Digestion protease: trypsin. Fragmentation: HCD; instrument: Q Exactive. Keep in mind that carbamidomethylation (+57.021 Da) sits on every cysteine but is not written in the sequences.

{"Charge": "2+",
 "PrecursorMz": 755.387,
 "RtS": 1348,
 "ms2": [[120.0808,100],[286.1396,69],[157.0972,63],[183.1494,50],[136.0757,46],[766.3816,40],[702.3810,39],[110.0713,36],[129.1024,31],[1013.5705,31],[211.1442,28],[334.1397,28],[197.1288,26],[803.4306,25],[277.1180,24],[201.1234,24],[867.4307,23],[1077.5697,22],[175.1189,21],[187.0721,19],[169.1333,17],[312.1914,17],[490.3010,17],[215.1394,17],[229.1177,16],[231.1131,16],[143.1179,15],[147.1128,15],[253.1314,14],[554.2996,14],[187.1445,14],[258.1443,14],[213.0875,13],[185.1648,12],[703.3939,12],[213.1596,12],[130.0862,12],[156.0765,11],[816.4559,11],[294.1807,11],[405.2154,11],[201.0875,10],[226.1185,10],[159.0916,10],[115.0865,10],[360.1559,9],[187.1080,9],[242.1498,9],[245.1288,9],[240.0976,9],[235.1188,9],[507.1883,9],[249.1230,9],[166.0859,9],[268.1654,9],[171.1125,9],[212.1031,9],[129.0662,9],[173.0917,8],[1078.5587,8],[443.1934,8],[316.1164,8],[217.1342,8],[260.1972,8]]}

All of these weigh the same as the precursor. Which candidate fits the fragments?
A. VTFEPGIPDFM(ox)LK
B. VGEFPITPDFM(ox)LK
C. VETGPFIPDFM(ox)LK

(B)

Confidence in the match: firm, 99%
Peaks accounted for: 120.08 is immonium F; 129.10 is a2; 130.09 is y1-NH3; 147.11 is y1; 157.10 is b2; 258.14 is a3; 260.20 is y2; 286.14 is b3; 294.18 is internal PIT-H2O; 312.19 is internal PIT; 334.14 is internal GEF; 360.16 is internal PDF; 490.30 is y4-CH4SO; 507.19 is internal PDFM(ox); 554.30 is y4; 702.38 is y6-CH4SO; 766.38 is y6; 803.43 is y7-CH4SO; 867.43 is y7; 1013.57 is y9-CH4SO; 1077.57 is y9